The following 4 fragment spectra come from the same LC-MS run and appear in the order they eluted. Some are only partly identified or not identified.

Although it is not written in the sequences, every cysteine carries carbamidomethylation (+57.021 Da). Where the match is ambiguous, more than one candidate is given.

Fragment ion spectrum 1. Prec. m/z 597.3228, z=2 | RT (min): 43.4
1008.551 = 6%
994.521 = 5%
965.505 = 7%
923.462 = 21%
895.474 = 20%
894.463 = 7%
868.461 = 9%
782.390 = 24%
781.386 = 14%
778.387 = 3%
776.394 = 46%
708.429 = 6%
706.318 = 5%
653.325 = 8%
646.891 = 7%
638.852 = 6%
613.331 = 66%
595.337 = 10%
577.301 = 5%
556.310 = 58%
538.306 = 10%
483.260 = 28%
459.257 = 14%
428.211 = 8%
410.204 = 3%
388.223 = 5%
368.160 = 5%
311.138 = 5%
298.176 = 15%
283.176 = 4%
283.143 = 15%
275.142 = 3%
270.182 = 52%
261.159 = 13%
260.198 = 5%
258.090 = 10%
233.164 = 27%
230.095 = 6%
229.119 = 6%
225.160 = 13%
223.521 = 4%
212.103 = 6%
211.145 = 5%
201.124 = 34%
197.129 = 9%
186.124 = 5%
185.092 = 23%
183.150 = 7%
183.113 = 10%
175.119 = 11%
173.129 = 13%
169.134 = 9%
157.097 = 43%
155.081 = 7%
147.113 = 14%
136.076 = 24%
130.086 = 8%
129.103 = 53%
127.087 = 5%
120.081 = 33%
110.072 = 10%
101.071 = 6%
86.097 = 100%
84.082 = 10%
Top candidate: EVPCIYTAIK (75%)
Peak labels: 84.082 immonium K-NH3, 86.097 immonium L/I, 129.103 y1-H2O, 130.086 y1-NH3, 136.076 immonium Y, 147.113 y1, 201.124 a2, 229.119 b2, 260.198 y2, 298.176 y5²⁺, 483.260 y8²⁺, 708.429 y6, 868.461 y7, 965.505 y8

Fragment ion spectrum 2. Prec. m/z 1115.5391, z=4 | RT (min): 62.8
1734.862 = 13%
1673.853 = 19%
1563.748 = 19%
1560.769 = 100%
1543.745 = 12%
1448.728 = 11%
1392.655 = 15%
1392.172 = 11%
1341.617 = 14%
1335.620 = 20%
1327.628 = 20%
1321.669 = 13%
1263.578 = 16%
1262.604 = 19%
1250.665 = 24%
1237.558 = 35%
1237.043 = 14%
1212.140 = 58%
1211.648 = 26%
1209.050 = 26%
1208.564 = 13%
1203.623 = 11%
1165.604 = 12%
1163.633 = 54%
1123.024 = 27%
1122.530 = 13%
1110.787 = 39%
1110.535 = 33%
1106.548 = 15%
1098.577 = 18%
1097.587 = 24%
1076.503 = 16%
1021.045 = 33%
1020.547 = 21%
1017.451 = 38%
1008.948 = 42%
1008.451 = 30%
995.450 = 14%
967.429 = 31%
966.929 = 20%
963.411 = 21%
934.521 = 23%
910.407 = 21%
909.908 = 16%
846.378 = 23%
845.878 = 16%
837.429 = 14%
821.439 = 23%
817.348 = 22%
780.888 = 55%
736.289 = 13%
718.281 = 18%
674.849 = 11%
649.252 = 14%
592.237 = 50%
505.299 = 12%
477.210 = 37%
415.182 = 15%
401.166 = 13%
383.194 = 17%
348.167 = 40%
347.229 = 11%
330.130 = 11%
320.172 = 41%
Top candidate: unidentified

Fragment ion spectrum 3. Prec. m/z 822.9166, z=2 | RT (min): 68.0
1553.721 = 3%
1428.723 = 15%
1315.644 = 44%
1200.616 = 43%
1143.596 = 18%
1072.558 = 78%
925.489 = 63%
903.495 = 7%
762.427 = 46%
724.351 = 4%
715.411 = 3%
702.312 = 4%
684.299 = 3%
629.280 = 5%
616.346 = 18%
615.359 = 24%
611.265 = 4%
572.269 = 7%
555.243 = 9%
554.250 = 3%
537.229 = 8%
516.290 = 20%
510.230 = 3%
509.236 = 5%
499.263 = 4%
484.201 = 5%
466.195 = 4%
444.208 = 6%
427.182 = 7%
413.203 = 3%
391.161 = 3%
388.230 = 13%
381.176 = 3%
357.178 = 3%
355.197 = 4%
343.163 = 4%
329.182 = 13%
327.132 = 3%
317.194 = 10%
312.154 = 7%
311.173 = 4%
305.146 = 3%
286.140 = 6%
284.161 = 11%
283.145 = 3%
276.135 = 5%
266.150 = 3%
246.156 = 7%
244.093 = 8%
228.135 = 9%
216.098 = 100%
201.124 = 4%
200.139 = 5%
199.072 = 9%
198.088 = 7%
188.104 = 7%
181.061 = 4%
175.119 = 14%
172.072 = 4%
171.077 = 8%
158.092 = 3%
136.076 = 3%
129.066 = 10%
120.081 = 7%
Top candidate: TNLDGAFYFVQAAAR via the M+1 peak (90%)
Share of listed intensity explained: 84%
Peak labels: 120.081 immonium F, 129.066 int. GA, 136.076 immonium Y, 158.092 y1-NH3, 175.119 y1, 188.104 a2, 198.088 b2-H2O, 199.072 b2-NH3, 200.139 int. NL-CO, 216.098 b2, 228.135 int. NL, 244.093 int. DGA, 246.156 y2, 276.135 int. GAF, 286.140 int. LDG, 311.173 b3-H2O, 312.154 b3-NH3, 317.194 y3, 329.182 b3, 343.163 int. NLD, 357.178 int. LDGA, 388.230 y4, 391.161 int. DGAF, 427.182 b4-NH3, 444.208 b4, 484.201 b5-NH3, 499.263 y5-NH3, 516.290 y5, 555.243 b6-NH3, 572.269 b6, 615.359 y6, 702.312 b7-NH3, 762.427 y7, 925.489 y8, 1072.558 y9, 1143.596 y10, 1200.616 y11, 1315.644 y12, 1428.723 y13

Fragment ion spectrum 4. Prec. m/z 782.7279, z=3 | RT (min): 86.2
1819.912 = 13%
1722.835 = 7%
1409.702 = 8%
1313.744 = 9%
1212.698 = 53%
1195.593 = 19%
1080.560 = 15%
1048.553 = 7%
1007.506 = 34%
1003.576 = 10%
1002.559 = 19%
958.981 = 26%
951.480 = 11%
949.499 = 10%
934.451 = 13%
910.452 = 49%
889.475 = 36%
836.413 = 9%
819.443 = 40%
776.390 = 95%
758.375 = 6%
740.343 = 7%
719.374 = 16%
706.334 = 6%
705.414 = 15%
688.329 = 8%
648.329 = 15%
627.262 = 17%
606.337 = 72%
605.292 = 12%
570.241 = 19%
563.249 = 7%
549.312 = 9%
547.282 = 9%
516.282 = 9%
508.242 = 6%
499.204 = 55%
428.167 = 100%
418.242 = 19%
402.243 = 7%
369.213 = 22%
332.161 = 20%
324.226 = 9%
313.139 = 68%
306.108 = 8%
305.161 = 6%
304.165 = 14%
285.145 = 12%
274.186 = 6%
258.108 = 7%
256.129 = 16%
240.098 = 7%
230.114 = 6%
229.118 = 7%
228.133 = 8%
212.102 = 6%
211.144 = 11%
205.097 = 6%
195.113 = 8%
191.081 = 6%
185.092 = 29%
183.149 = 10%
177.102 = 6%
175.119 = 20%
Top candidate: unidentified

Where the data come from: Taxonomy: Verticillium dahliae JR2. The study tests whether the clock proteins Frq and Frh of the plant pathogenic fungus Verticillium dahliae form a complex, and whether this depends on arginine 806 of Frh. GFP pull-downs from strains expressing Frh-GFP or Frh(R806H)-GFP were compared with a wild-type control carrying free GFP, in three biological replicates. Sample conditions: strain: JR2; material: mycelium; medium: simulated xylem medium (liquid); time: 2 days. Protein cleavage by trypsin. For these measurements the instrument was Q Exactive HF and fragmentation was done by HCD.